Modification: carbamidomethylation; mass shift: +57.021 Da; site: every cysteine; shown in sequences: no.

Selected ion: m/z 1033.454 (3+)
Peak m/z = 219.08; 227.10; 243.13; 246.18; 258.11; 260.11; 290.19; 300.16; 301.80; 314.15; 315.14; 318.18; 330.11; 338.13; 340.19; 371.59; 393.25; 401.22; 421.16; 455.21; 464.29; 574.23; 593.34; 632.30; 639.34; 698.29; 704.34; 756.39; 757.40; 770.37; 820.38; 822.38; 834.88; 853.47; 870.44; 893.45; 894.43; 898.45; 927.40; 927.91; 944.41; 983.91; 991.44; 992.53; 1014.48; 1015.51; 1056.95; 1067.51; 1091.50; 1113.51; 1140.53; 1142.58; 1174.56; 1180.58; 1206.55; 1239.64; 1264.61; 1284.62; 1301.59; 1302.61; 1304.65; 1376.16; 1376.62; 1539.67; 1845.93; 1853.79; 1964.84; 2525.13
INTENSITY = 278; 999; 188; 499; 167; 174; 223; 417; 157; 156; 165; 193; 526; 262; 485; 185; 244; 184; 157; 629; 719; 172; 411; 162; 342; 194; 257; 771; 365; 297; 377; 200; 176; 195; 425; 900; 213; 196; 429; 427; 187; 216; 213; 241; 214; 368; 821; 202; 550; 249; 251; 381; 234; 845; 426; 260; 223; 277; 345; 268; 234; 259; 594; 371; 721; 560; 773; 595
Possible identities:
- MSEPEIDALMQGQEDEN(deam)GMVHYEAFVK: highly likely
Modified residues: deamidation on N17 | Elemental formula: C132H200N32O48S3 | Theoretical neutral mass: 3097.3355 Da | Intensity explained: 57% | Source protein: Fast skeletal muscle myosin light polypeptide 3 (mylz3, Q9I8U7) | Residues: 120-146 | Protein's organism: Danio rerio | Neutral mass: 3097.340 Da | Order not fixed by the main ion series: M1-S2, E3-E5, D7-A8, G12-E14, D15-N17, G18-M19, V26-K27
Annotation: int EP = 227.10, y7 = 893.45, y10 = 1180.58, y18^2 = 1056.95, y17-17 = 1964.84, y6 = 756.39, y4 = 464.29, int PEID = 455.21, y22 = 2525.13, y16 = 1853.79, b3-18 = 330.11, y2 = 246.18, int PEI = 340.19, y16^2 = 927.40, y21^2 = 1206.55, int IDA = 300.16, y5 = 593.34, y13 = 1539.67, int PEIDAL = 639.34, b2 = 219.08, y19^2 = 1113.51, y3 = 393.25, y8 = 992.53, y17^2 = 991.44, int AFV = 318.18, int EI = 243.13, int MQ = 260.11, b5 = 574.23, int QE = 258.11, int QGQ = 314.15

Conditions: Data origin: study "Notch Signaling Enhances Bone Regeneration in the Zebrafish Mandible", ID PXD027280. The origin of the sample is Danio rerio. The study asks how Notch signaling affects bone regeneration after mandibular injury in zebrafish, using pharmacological Notch inhibition and conditional transgenic Notch stimulation. Proteomics of the regenerating mandible tissue was used to examine how Notch shapes the metabolic landscape of the callus. The sample: material: regenerating mandible tissue. Proteins were digested with trypsin. Spectra were acquired on Q Exactive HF. Fragments with a clear isotope pattern were recalculated as singly charged ions.